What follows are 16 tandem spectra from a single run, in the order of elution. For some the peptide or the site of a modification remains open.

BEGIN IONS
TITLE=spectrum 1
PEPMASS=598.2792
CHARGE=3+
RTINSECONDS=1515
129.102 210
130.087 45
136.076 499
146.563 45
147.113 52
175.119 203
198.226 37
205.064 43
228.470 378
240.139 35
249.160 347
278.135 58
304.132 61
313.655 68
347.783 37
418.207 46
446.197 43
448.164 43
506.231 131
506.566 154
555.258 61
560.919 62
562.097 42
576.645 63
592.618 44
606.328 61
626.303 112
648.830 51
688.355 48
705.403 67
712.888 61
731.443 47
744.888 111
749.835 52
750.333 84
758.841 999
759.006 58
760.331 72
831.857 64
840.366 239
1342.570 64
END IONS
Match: IYPSREEYEAHQDR (high, 90%)
Modified residues: none
Precursor mass error: -1.0 ppm
Protein: E3 ubiquitin-protein ligase RING1 (RING1, Q06587)
Order taken from the database: P3-E9, Q12-D13
Peak assignments: {"y12++": 758.84, "immonium Y": 136.08, "a2": 249.16, "y13++": 840.37, "y1": 175.12, "y12+++ M+1": 506.57, "y12+++": 506.23, "y5": 626.30, "y12-NH3++": 750.33, "y5++": 313.66, "y13-NH3++": 831.86, "y4": 555.26, "y4++": 278.14, "y12-H2O++": 749.84, "y3": 418.21}

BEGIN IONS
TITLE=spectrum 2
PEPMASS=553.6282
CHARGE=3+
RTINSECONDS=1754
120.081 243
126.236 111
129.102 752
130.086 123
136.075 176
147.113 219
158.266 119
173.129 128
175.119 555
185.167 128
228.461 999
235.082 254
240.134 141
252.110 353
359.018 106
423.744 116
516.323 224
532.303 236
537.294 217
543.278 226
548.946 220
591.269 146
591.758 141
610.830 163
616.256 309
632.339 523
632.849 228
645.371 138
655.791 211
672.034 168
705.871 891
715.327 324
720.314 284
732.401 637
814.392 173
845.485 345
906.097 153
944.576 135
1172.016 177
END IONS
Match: KDNEEVVLSENKVR (very high, 99%)
Modified residues: none
Precursor mass error: -0.4 ppm
Protein: Centromere protein Q (CENPQ, Q7L2Z9)
Order taken from the database: K1-E5, N11-V13
Peak assignments: {"y6": 732.40, "y1": 175.12, "y7": 845.49, "b6": 715.33, "b5": 616.26, "y4": 516.32, "b7": 814.39, "y5": 645.37}

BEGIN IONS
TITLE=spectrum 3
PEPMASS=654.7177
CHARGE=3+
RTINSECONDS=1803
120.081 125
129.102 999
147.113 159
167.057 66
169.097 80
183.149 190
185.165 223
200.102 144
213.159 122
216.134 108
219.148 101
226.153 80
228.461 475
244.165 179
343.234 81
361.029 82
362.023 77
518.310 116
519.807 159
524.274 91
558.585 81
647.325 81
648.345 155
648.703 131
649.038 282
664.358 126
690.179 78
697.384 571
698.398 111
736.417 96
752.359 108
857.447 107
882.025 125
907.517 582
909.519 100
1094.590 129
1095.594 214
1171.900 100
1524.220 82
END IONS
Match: QAVKDAVSKKPIPLENPK (high, 90%)
Modified residues: none
Precursor mass error: +0.2 ppm
Protein: Nucleolar complex protein 3 homolog (NOC3L, Q8WTT2)
Order taken from the database: Q1-A2, V3-K9, P11-I12, P13-N16
Peak assignments: {"y1-H2O": 129.10, "y8": 907.52, "y6": 697.38, "precursor-NH3+++": 649.04, "y2": 244.17, "y1": 147.11, "b2": 200.10, "y16++": 882.03, "y9++": 518.31, "b9-H2O": 909.52, "b5-H2O": 524.27, "y2-H2O": 226.15}

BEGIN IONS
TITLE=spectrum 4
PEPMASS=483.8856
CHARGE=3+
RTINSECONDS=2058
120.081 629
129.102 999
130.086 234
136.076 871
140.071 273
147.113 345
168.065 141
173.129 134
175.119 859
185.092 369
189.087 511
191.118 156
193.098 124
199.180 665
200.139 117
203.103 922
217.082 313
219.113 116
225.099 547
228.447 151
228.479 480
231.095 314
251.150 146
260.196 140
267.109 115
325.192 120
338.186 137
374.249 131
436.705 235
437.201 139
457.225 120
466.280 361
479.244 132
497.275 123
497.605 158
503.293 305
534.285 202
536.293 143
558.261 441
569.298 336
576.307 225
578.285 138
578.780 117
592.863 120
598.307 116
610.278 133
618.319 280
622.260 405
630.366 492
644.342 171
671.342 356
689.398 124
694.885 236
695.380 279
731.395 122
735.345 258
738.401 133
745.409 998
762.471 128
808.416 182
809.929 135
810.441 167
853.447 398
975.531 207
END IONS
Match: TEFAEHLGEM(ox)NR (high, 90%)
Modified residues: oxidation on M10
Precursor mass error: -0.3 ppm
Protein: Nesprin-2 (SYNE2, Q8WXH0)
Order taken from the database: T1-E2, F3-E5, G8-N11
Peak assignments: {"a2": 203.10, "y1": 175.12, "immonium F": 120.08, "y5-CH4SO": 558.26, "y5": 622.26, "y6-CH4SO": 671.34, "b2": 231.10, "y6": 735.35, "y7++": 436.71, "y10++": 610.28}

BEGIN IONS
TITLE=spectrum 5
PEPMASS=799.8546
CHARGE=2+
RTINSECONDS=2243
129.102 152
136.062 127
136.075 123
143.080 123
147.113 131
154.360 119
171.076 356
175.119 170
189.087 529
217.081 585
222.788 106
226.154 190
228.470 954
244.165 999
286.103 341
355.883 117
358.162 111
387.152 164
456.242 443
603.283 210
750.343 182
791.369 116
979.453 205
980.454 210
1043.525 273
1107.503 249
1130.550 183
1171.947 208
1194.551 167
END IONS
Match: SESTSGATQFM(ox)PDPK (very high, 99%)
Modified residues: oxidation on M11
Precursor mass error: +1.0 ppm
Protein: MICOS complex subunit MIC27 (APOOL, Q6UXV4)
Order taken from the database: S1-E2, S3-T4, G6-A7, T8-Q9, P12-D13
Peak assignments: {"y2": 244.17, "b2": 217.08, "a2": 189.09, "y4": 456.24, "b3-H2O": 286.10, "y10": 1107.50, "y8 M+1": 980.45, "y5": 603.28, "y8": 979.45, "y2-H2O": 226.15, "y11-CH4SO": 1130.55, "y6": 750.34, "y11": 1194.55, "b4-H2O": 387.15, "y1-H2O": 129.10, "y1": 147.11}

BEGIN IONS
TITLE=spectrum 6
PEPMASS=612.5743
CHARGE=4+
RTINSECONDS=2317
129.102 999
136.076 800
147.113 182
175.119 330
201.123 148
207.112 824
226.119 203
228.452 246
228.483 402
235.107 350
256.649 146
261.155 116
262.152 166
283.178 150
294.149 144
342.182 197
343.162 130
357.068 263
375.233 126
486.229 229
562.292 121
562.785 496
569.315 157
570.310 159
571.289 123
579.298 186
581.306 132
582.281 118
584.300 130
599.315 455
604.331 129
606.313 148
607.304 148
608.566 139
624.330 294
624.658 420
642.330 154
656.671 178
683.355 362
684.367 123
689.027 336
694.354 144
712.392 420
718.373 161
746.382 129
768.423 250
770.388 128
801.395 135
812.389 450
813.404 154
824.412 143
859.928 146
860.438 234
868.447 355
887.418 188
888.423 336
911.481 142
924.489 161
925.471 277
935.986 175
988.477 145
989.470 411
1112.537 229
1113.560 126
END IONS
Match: KQNDIIPGKNNLSNVENGHLSR (very high, 99%)
Modified residues: none
Precursor mass error: +0.2 ppm
Protein: SMC5-SMC6 complex localization factor protein 2 (SLF2, Q8IX21)
Order taken from the database: K1-D4, P7-L12, S13-N14
Peak assignments: {"b5": 599.32, "y7": 812.39, "b6": 712.39, "y6": 683.36, "y16++": 868.45, "b4-NH3++": 235.11, "y1": 175.12, "b4": 486.23, "y10": 1112.54, "y6++": 342.18, "y16+++": 579.30, "y2": 262.15, "y5": 569.32, "internal PGK": 283.18, "y4++": 256.65, "y16-NH3++": 859.93, "y8": 911.48, "b5-H2O": 581.31, "internal NDI": 343.16, "y3": 375.23, "b5-NH3": 582.28}

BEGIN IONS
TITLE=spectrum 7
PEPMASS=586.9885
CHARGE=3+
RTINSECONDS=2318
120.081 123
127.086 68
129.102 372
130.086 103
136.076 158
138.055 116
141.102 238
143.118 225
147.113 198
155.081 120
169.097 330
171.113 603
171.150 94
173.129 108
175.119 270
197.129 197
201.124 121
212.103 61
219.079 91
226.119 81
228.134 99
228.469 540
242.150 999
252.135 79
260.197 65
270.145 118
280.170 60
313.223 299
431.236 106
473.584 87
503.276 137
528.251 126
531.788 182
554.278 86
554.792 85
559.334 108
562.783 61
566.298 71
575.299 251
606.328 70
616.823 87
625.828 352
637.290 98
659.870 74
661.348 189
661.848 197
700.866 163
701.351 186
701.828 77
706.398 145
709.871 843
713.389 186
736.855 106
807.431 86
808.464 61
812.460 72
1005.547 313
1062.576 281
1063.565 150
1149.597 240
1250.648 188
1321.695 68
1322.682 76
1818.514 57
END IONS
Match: LGAVPATSGPTTFKQQR (very high, 99%)
Modified residues: none
Precursor mass error: +0.7 ppm
Protein: Zinc finger protein 512 (ZNF512, Q96ME7)
Order taken from the database: L1-G2, P10-T12
Peak assignments: {"b3": 242.15, "y13++": 709.87, "b2": 171.11, "y11++": 625.83, "internal PA": 169.10, "y8": 1005.55, "y9": 1062.58, "y1": 175.12, "y10++": 575.30, "y10": 1149.60, "internal PA-CO": 141.10, "a2": 143.12, "y12++ M+1": 661.85, "internal VP": 197.13, "y12++": 661.35, "y11": 1250.65, "y13-NH3++": 701.35, "y9++": 531.79, "y13-H2O++": 700.87, "y5": 706.40, "y8++": 503.28, "immonium F": 120.08, "internal GP": 155.08, "internal PAT": 270.15, "y4": 559.33, "y3": 431.24, "internal GAV": 228.13, "y11-H2O++": 616.82, "internal PAT-H2O": 252.14, "y10-H2O++": 566.30, "y12": 1321.70, "internal GP-CO": 127.09, "y4++": 280.17}

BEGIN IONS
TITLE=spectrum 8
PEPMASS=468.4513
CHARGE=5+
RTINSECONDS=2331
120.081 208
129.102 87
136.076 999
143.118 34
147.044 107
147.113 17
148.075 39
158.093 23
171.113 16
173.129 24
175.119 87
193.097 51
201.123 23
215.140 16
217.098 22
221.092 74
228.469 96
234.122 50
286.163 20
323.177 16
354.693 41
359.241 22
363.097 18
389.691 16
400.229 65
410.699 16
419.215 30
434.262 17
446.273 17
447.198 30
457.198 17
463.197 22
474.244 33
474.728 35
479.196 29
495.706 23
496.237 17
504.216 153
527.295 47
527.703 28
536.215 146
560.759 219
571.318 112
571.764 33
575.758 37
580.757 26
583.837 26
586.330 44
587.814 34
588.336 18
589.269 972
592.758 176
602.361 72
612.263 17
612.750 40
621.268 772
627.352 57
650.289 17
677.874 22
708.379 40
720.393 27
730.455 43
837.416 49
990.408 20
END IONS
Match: KGHNGTIEFTSLDAHKGVALSR (high, 90%)
Modified residues: none
Precursor mass error: +0.5 ppm
Protein: Serine/threonine-protein kinase VRK2 (VRK2, Q86Y07)
Order taken from the database: K1-I7, D13-A14, G17-V18, A19-S21
Peak assignments: {"immonium F": 120.08, "y1": 175.12, "y6": 602.36, "y12++": 627.35, "b8": 837.42, "y10++": 527.30, "y7": 730.46, "b7++": 354.69, "b7": 708.38, "b8++": 419.22, "y11++": 583.84, "y1-NH3": 158.09, "y13++": 677.87, "y8++": 434.26, "y4": 446.27, "b8-NH3++": 410.70}

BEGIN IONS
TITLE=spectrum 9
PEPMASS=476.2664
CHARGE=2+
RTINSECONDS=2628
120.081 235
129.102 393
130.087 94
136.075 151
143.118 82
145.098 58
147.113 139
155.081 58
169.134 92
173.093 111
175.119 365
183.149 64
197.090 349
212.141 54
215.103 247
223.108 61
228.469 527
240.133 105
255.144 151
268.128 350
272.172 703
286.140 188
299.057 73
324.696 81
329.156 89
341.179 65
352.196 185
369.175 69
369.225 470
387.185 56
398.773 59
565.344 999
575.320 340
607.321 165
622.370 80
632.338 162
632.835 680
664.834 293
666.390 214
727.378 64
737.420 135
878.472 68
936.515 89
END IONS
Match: (ac)-ATATPVPPR (very high, 99%)
Modified residues: acetylation on the N-terminus
Precursor mass error: -0.3 ppm
Protein: Lamin-B1 (LMNB1, P20700)
Order taken from the database: A1-T2, P5-V6
Peak assignments: {"y5": 565.34, "y2": 272.17, "y3": 369.23, "y1": 175.12, "b3-H2O": 268.13, "b2-H2O": 197.09, "b2": 215.10, "y6": 666.39, "b3": 286.14, "y3-NH3": 352.20, "y2-NH3": 255.14, "y7": 737.42, "internal TA": 173.09, "y6-H2O++": 324.70, "b4-H2O": 369.18, "internal TA-H2O": 155.08, "internal TA-CO": 145.10, "b4": 387.19}

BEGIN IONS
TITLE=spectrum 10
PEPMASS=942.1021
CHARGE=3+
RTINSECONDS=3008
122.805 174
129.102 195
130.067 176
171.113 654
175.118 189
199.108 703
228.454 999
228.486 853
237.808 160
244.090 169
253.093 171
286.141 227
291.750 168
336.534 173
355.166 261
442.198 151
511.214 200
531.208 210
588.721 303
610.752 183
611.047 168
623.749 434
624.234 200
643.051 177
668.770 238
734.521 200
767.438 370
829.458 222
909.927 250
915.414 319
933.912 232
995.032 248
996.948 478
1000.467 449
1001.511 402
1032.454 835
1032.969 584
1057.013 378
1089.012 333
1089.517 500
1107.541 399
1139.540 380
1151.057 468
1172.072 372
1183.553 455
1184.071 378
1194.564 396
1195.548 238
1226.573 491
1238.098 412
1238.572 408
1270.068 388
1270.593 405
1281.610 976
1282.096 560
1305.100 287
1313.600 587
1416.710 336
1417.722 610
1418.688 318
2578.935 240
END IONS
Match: TPSSSSTLAYSPRDEEDSM(ox)PPISTPR (high, 90%)
Modified residues: oxidation on M19
Precursor mass error: -0.9 ppm
Protein: E3 ubiquitin-protein ligase TRAF7 (TRAF7, Q6Q0C0)
Order taken from the database: T1-P2, S11-D17, S18-M19, P20-P25
Peak assignments: {"y18++": 1032.45, "b2": 199.11, "a2": 171.11, "y24++": 1313.60, "y19++ M+1": 1089.52, "y22++": 1226.57, "y17++": 996.95, "y18-CH4SO++": 1000.47, "y9": 1001.51, "y20-CH4SO++": 1107.54, "y22-CH4SO++": 1194.56, "y23++": 1270.07, "y20++": 1139.54, "y19-CH4SO++": 1057.01, "y7": 767.44, "y19++": 1089.01, "y16++": 915.41, "y24-NH3++": 1305.10, "b4-H2O": 355.17, "b3": 286.14, "y1": 175.12, "b5-H2O": 442.20}

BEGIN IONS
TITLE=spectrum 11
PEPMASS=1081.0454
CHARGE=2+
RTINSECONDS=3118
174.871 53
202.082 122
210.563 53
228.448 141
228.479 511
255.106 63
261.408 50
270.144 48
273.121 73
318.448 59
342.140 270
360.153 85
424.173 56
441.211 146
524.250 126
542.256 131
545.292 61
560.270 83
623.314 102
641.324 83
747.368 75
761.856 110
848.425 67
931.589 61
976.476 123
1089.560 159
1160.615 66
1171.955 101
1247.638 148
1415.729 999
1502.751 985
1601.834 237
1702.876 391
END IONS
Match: NSASVTVSPASAIQTSAGATANR (very high, 99%)
Modified residues: none
Precursor mass error: -0.4 ppm
Protein: BTB/POZ domain-containing protein KCTD18 (KCTD18, Q6PI47)
Order taken from the database: N1-S2, P9-A10, S16-R23
Peak assignments: {"y15": 1415.73, "y16": 1502.75, "y18": 1702.88, "b4-H2O": 342.14, "y17": 1601.83, "y11": 1089.56, "y13": 1247.64, "b5-H2O": 441.21, "b6-H2O": 542.26, "y10": 976.48, "b2": 202.08, "b4": 360.15, "b7-H2O": 641.32, "b6": 560.27, "y8": 747.37, "b3": 273.12, "y9": 848.43, "y12": 1160.62, "b3-H2O": 255.11, "y11++": 545.29}

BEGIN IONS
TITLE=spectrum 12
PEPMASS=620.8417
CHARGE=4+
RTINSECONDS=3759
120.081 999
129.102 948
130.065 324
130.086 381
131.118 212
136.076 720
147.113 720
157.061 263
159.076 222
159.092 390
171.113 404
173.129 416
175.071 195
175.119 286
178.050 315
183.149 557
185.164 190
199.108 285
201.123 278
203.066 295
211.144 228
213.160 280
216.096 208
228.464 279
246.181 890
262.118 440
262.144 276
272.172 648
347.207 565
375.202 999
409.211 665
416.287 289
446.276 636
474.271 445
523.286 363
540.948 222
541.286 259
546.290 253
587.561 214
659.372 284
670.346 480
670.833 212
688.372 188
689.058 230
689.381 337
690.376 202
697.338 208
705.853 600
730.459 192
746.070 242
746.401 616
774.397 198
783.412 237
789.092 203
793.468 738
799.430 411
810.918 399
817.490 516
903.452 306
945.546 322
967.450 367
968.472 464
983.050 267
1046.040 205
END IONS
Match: SDLTVDAVKLHNELQSGSLRLGK (high, 90%)
Modified residues: none
Precursor mass error: -0.7 ppm
Protein: RRP12-like protein (RRP12, Q5JTH9)
Order taken from the database: S1-D2, L3-V5, D6-L14, G17-G22
Peak assignments: {"y1-H2O": 129.10, "y1": 147.11, "y8": 817.49, "y1-NH3": 130.09, "y9": 945.55, "b2": 203.07, "y18++": 983.05, "a2": 175.07, "y7": 730.46}

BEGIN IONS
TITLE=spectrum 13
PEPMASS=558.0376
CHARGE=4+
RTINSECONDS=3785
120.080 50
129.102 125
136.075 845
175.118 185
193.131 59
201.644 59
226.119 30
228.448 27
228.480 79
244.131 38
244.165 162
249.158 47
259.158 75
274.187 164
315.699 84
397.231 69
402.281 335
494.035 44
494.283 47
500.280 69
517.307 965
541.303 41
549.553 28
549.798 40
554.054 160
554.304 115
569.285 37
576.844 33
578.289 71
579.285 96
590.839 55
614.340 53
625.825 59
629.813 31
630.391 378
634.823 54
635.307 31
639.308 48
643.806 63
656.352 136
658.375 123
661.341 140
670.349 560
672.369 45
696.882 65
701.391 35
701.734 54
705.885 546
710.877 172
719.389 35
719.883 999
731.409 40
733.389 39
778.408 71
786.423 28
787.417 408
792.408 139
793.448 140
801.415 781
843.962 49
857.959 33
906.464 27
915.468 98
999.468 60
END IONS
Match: SRAWLKEGGGDEPLNFLDPK (high, 90%)
Modified residues: none
Precursor mass error: -0.6 ppm
Protein: RRP12-like protein (RRP12, Q5JTH9)
Order taken from the database: S1-L5, K6-D11, P13-L14, N15-D18, P19-K20
Peak assignments: {"y2": 244.17, "y1-H2O": 129.10, "b11++": 579.29, "b12++": 643.81, "b5": 614.34, "immonium F": 120.08, "y6": 733.39, "b12-NH3++": 635.31}

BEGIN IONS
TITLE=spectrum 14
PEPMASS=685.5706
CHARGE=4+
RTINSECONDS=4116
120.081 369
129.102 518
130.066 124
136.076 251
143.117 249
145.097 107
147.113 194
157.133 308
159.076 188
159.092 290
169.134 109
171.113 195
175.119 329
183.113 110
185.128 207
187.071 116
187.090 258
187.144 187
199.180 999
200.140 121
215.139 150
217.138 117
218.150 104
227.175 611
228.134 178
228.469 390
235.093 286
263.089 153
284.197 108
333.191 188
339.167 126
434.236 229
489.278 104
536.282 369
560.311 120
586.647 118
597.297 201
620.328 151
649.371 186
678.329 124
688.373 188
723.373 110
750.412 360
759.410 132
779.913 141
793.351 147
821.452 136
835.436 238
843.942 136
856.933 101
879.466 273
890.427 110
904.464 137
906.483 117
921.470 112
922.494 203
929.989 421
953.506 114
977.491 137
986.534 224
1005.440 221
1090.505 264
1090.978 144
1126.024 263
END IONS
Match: LLMM(ox)AGIDDCYTSARGCTATLGNFAK (low, 55%); alternatively LLM(ox)MAGIDDCYTSARGCTATLGNFAK (very low, 30%)
The peaks do not settle the modification site.
Protein: Small ribosomal subunit protein uS5 (RPS2, P15880)
Peak assignments (top candidate): {"a2": 199.18, "b2": 227.18, "y1-H2O": 129.10, "immonium F": 120.08, "y5": 536.28, "y7": 750.41, "immonium Y": 136.08, "y9": 922.49, "y1": 147.11, "y6": 649.37, "y8": 821.45, "y2-H2O": 200.14, "y3++": 183.11, "y2": 218.15}

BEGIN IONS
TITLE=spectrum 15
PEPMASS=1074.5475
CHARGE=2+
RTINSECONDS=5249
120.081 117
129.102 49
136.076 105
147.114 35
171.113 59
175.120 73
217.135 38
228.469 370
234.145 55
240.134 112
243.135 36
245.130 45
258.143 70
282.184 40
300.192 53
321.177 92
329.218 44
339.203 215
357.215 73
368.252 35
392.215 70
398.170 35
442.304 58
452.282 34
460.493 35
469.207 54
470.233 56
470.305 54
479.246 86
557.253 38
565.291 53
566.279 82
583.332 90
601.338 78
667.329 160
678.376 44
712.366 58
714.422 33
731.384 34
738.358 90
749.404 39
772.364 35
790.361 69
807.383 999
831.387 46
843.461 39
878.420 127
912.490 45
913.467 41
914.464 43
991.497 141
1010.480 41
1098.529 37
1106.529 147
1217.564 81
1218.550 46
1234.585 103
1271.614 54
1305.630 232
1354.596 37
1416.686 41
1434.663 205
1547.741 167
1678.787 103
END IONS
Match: KEVLMKTLWGDYYINM(ox)K (high, 90%)
Modified residues: oxidation on M16
Precursor mass error: +0.4 ppm
Protein: Elongation factor-like GTPase 1 (EFL1, Q7Z2Z2)
Order taken from the database: K6-M16
Peak assignments: {"b3-H2O": 339.20, "y12": 1547.74, "b2-H2O": 240.13, "immonium Y": 136.08, "y13": 1678.79, "b5-H2O": 583.33, "b5": 601.34, "b3": 357.22, "b2": 258.14, "a4": 442.30, "b4": 470.31, "y1-H2O": 129.10, "y13-NH3++": 831.39, "a3": 329.22, "y16++": 1010.48, "y1": 147.11, "b4-H2O": 452.28}

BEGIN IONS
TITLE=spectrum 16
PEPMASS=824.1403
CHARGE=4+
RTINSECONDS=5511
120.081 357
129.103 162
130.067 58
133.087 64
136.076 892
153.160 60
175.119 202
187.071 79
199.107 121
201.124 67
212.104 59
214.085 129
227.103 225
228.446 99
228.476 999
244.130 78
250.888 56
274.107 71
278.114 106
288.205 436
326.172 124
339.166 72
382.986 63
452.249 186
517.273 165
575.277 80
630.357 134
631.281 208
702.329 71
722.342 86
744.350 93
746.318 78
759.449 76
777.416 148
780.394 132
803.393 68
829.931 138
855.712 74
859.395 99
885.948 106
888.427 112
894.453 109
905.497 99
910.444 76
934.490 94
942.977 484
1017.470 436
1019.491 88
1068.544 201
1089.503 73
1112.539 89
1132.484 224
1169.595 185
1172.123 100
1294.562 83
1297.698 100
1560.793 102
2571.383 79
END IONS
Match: DPRFDDLSGEYNPEVFDKTYQFLNDIR (very high, 99%)
Modified residues: none
Precursor mass error: +0.2 ppm
Protein: Ribosomal RNA processing protein 36 homolog (RRP36, Q96EU6)
Order taken from the database: D1-D5, S8-E10, Y11-N12, F16-D17, N24-D25
Peak assignments: {"immonium Y": 136.08, "y15++": 942.98, "y2": 288.21, "immonium F": 120.08, "internal PE": 227.10, "b10": 1132.48, "b5": 631.28, "y1": 175.12, "y8": 1068.54, "y9": 1169.60, "y4": 517.27, "y6": 777.42, "y13++": 829.93, "y5": 630.36, "y12++": 780.39, "internal PEV": 326.17, "internal PE-CO": 199.11, "y22+++": 888.43, "y14++": 894.45, "y14-NH3++": 885.95, "internal YN": 278.11, "y10": 1297.70, "y7": 905.50, "b7": 859.40, "internal GE": 187.07, "b6": 746.32, "internal DK": 244.13, "internal LS": 201.12, "internal NP": 212.10}

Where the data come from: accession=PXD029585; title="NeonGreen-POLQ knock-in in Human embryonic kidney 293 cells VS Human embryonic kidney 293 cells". The analysed material came from Homo sapiens. The sample: strain: HEK-293T; material: nuclear extract; extract: mNeonGreen-Trap immunoprecipitation. The digesting enzyme was trypsin. For these measurements the instrument was Orbitrap Exploris 480 and fragmentation was done by HCD.